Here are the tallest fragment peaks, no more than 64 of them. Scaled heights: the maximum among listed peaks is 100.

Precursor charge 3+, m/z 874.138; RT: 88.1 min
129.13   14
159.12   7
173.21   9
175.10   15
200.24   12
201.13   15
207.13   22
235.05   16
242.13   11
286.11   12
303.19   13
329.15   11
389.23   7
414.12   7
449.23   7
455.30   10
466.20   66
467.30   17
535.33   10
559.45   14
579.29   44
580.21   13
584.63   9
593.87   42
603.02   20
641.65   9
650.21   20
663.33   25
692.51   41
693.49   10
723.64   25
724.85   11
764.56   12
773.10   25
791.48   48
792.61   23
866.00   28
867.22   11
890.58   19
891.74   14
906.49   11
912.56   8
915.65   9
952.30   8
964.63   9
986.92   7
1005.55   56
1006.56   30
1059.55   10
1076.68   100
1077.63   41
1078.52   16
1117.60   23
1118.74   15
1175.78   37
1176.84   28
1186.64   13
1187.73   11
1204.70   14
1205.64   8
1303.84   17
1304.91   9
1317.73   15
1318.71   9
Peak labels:
| m/z | ion |
|---|---|
| 175.10 | y1 |
| 207.13 | a2 |
| 235.05 | b2 |
| 286.11 | y2-NH3 |
| 303.19 | y2 |
| 389.23 | b4-H2O |
| 449.23 | y3-NH3 |
| 466.20 | y3 |
| 467.30 | y3 M+1 |
| 535.33 | b5 |
| 559.45 | b10++ |
| 579.29 | y4 |
| 580.21 | y4 M+1 |
| 593.87 | b11-H2O++ |
| 603.02 | b11++ |
| 663.33 | b6 |
| 692.51 | y5 |
| 693.49 | y5 M+1 |
| 723.64 | b13++ |
| 773.10 | b14++ |
| 791.48 | y6 |
| 792.61 | y6 M+1 |
| 866.00 | b16++ |
| 890.58 | y7 |
| 891.74 | y7 M+1 |
| 906.49 | b17-H2O++ |
| 915.65 | b17++ |
| 1005.55 | y8 |
| 1006.56 | y8 M+1 |
| 1059.55 | y9-NH3 |
| 1076.68 | y9 |
| 1077.63 | y9 M+1 |
| 1117.60 | b10 |
| 1118.74 | b10 M+1 |
| 1175.78 | y10 |
| 1176.84 | y10 M+1 |
| 1186.64 | b11-H2O |
| 1187.73 | b11-H2O M+1 |
| 1204.70 | b11 |
| 1205.64 | b11 M+1 |
| 1303.84 | y11 |
| 1304.91 | y11 M+1 |
| 1317.73 | b12 |
| 1318.71 | b12 M+1 |
Putative peptide: SFTAKQPDELSLQVADVVLIYQR (99%)
Calculated monoisotopic mass: 2619.3908 Da
Share of listed intensity explained: 83%
Species: Mus musculus

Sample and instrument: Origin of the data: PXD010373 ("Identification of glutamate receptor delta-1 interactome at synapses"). The analysed material came from Mus musculus. Experimental condition: strain: Swiss; material: brain synaptic membrane fraction; time: postnatal day 15; extract: immunoprecipitation, on-bead tryptic digest. Proteolysis: trypsin. Fragment spectra were generated by HCD and measured on Orbitrap Fusion Lumos. Low-resolution MS/MS; allow 0.5 m/z on fragment masses.